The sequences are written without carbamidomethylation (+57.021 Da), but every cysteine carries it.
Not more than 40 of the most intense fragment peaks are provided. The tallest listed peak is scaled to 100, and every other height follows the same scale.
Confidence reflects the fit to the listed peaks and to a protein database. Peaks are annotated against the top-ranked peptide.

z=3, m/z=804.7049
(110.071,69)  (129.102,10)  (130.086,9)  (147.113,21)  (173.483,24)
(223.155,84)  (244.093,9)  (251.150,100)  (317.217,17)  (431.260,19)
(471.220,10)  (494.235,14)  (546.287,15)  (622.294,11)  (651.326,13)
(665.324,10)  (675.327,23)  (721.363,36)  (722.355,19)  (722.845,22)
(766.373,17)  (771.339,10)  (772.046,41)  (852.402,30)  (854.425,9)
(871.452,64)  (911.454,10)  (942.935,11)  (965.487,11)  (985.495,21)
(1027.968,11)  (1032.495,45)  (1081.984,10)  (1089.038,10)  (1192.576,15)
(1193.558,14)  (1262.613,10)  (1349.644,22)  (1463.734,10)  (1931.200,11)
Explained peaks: 147.113 (y1); 317.217 (y3); 431.260 (y4); 546.287 (y5); 675.327 (y6); 871.452 (y8); 985.495 (y9); 251.150 (b2); 494.235 (b5); 622.294 (b7); 721.363 (b8); 852.402 (b9); 965.487 (b10); 771.339 (b15(2+)); 129.102 (y1-H2O); 130.086 (y1-NH3); 854.425 (y8-NH3); 1262.613 (y12-H3PO4); 1349.644 (y13-H3PO4); 1032.495 (y21-H3PO4(2+)); 1089.038 (y22-H3PO4(2+)); 1192.576 (b13-H3PO4); 665.324 (b14-H3PO4(2+)); 1027.968 (b21-H3PO4(2+)); 223.155 (a2); 772.046 (parent-H3PO4(3+)); 244.093 (int(GAD)); 110.071 (immonium H)
Ranking: {"HLGADAGVMISAS[Phospho]HNPVEDNGIK": "75%", "HLGADAGVMIS[Phospho]ASHNPVEDNGIK": "20%"}
The fragments leave the site open.
Taxon: Alicyclobacillus acidoterrestris
Neutral mass: 2411.093 Da

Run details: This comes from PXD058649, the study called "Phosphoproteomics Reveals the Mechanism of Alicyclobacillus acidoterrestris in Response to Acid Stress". The origin of the sample is Alicyclobacillus acidoterrestris. Sample conditions: material: cells; medium: AAM medium. The sample was digested using trypsin. Acquisition: HCD on Q Exactive HF.